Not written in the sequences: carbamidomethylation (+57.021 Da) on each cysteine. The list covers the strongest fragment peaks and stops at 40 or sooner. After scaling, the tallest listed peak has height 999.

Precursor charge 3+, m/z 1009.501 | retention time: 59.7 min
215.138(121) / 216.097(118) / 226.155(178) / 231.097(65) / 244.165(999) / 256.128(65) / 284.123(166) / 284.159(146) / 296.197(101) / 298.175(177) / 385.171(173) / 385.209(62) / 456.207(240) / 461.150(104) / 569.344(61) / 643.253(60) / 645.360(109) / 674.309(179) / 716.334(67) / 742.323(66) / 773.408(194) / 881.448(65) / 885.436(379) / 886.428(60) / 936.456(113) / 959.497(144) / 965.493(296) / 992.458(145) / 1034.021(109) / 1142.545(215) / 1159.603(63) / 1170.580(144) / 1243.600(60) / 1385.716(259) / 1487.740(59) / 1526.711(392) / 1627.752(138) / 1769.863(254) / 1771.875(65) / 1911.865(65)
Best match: LSLTEDDVSPVTPGETPESLWGAGKTDPK
Estimated confidence: 90%
Monoisotopic mass: 3025.4768 Da | Share of listed intensity explained: 60% | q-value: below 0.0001 | Species: Phaeodactylum tricornutum | Measured neutral mass: 3025.481 Da | Order not shown by the fragments: L1-S9, P10-T12, P13-T16, P17-E18, S19-L20, G22-A23, G24-D27, P28-K29
Assignments: [(215.138, "int LT"), (226.155, "y2-H2O"), (231.097, "int TE"), (244.165, "y2"), (256.128, "int TPG"), (284.123, "int PGE"), (284.159, "int VSP"), (296.197, "b3-H2O"), (298.175, "int PVT"), (385.171, "int TPGE"), (385.209, "int SPVT"), (461.150, "int TEDD"), (645.360, "y6"), (773.408, "y8"), (885.436, "y17^2"), (959.497, "y9"), (1034.021, "y20^2"), (1159.603, "y11"), (1385.716, "y13"), (1769.863, "y17")]

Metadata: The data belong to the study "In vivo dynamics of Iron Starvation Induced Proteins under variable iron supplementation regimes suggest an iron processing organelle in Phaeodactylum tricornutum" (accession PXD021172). Origin (species): Phaeodactylum tricornutum. Experimental condition: material: cells. Protein cleavage by trypsin. The experiment used Q Exactive Plus as its mass spectrometer.